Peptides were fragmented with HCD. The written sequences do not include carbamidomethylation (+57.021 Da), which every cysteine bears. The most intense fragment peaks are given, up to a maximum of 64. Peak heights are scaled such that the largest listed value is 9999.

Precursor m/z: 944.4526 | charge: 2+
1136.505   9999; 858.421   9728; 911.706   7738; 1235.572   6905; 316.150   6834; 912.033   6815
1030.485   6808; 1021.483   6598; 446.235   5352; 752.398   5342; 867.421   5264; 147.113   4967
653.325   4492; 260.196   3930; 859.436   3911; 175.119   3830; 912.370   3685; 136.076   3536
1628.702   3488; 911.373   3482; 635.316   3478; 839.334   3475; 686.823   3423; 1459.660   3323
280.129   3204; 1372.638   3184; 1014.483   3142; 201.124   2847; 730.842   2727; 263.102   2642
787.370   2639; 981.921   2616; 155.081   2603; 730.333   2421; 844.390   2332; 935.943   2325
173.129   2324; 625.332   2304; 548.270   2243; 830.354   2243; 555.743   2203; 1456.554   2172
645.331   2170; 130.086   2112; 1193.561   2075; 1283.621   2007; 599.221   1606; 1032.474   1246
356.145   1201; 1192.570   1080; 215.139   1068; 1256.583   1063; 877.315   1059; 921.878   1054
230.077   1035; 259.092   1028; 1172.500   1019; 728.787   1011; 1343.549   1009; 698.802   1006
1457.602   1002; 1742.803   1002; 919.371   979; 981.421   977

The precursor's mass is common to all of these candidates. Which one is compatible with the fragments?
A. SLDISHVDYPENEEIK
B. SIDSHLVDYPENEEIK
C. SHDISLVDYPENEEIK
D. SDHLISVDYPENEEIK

Final answer: A, SLDISHVDYPENEEIK.

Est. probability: 0.99
Explained peaks: 130.086: y1-NH3 | 136.076: immonium Y | 147.113: y1 | 173.129: a2 | 201.124: b2 | 259.092: EE internal | 260.196: y2 | 316.150: b3 | 625.332: a6 | 635.316: b6-H2O | 653.325: b6 | 686.823: y11++ | 730.333: y12++ | 752.398: b7 | 844.390: y14++ | 858.421: y7 | 867.421: b8 | 935.943: precursor-NH3++ | 1021.483: y8 | 1030.485: b9 | 1136.505: y9 | 1235.572: y10 | 1256.583: b11 | 1372.638: y11 | 1459.660: y12 | 1628.702: b14